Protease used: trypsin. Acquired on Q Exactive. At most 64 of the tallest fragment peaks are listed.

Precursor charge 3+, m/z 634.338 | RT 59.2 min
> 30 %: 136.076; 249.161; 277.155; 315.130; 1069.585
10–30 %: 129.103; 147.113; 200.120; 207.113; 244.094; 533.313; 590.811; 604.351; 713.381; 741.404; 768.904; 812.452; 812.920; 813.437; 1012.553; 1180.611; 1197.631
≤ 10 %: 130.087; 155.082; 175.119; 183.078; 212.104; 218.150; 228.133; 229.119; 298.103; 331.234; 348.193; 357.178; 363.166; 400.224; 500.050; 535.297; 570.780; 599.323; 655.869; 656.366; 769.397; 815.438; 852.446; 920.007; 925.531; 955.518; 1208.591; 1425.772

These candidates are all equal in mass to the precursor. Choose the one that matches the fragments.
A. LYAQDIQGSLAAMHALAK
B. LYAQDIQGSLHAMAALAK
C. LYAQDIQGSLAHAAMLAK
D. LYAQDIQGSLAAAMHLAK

C

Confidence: very strong
Marked peaks:
y1-H2O 129.103
y1-NH3 130.087
Y immonium 136.076
y1 147.113
y2 218.150
int(DI) 229.119
int(QD) 244.094
a2 249.161
b2 277.155
int(AQD) 315.130
y3 331.234
b3 348.193
int(QDI) 357.178
int(YAQ) 363.166
y5 533.313
y11²⁺ 535.297
y12-NH3²⁺ 590.811
y12²⁺ 599.323
y6 604.351
y13²⁺ 655.869
y13²⁺+i 656.366
y14²⁺ 713.381
y7 741.404
y15-NH3²⁺ 768.904
y8 812.452
y16²⁺ 812.920
y9 925.531
y10 1012.553
y11 1069.585
y12-NH3 1180.611
y12 1197.631
y14 1425.772